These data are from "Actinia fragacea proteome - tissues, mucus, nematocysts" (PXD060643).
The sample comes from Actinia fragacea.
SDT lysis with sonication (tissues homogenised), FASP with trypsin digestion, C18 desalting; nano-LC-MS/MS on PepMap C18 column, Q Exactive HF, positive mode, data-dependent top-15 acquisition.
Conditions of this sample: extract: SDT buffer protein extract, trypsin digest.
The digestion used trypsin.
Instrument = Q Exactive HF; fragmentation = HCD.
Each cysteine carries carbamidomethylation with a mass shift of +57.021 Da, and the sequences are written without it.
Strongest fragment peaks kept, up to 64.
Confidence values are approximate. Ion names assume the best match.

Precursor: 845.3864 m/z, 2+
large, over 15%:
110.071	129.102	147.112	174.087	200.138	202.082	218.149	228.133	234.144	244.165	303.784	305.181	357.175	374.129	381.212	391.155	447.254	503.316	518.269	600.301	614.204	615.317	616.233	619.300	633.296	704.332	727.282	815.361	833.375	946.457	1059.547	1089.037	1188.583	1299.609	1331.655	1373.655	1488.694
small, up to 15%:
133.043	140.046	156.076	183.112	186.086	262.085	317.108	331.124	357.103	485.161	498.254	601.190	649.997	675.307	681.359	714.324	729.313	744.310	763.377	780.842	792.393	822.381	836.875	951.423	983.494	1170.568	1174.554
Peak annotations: 110.07 imm. H, 129.10 y1-H2O, 147.11 y1, 174.09 a2, 186.09 int GQ, 200.14 y2-H2O, 202.08 b2, 218.15 y2, 317.11 b3, 357.10 b4-NH3, 374.13 b4, 381.21 y3, 485.16 b5-NH3, 518.27 y4, 614.20 b6-NH3, 633.30 y5, 704.33 y6, 727.28 b7-NH3, 744.31 b7, 815.36 y7-H2O, 833.38 y7, 836.88 precursor-NH3(2+), 946.46 y8, 1059.55 y9, 1170.57 y10-H2O, 1188.58 y10, 1299.61 y11-NH3, 1373.66 y12, 1488.69 y13
Best match: NSDGQELIEADHYAK (confidence 99%)
Modifications: none | Calculated monoisotopic mass: 1688.7642 Da | Share of listed intensity explained: 63% | Backbone bonds with an ion: 13 of 14 | Source protein: Spectrin alpha chain, non-erythrocytic 1-like (LOC116308157, A0A6P8J9G7) | Location: 424-438 | Precursor neutral mass: 1688.758 Da | Peptide ends: one end was not made by the enzyme | Order taken from the database: N1-S2